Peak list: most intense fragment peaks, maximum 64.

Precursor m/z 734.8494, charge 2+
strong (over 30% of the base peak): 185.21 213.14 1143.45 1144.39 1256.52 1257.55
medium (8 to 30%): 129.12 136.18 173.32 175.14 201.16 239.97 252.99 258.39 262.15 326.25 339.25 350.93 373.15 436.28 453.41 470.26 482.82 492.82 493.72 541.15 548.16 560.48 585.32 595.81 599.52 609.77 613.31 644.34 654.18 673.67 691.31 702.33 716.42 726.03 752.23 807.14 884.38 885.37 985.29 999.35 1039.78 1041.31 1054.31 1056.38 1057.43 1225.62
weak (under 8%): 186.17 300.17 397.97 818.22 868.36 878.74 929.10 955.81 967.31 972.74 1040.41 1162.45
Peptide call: IVISGDADIDHDQA (prob. 0.99)
Modified residues: none | Formula: C61H97N17O25 | Mass error: +0.1 ppm | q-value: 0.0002 | Precursor neutral mass: 1467.684 Da | Stretches of unproven order: I1-V2, A7-A14
What each peak is: {"185.21": "a2+", "201.16": "y2-NH3+", "213.14": "b2+", "326.25": "b3+", "470.26": "b5+ or y4+", "585.32": "b6+", "726.03": "precursor-H2O++", "884.38": "y8+", "885.37": "y8+ isotope", "999.35": "y9+", "1056.38": "y10+", "1057.43": "y10+ isotope", "1143.45": "y11+", "1144.39": "y11+ isotope", "1256.52": "y12+", "1257.55": "y12+ isotope"}

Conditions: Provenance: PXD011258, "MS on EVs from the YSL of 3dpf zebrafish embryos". Sample from Danio rerio. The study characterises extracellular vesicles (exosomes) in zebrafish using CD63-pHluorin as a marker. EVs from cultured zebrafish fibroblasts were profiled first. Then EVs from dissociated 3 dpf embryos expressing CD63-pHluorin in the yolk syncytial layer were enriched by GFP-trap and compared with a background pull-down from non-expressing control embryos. Experimental condition: material: extracellular vesicles. Protease: trypsin. Spectra were recorded on LTQ Orbitrap using HCD fragmentation. Expect fragment mass errors of up to 0.5 m/z.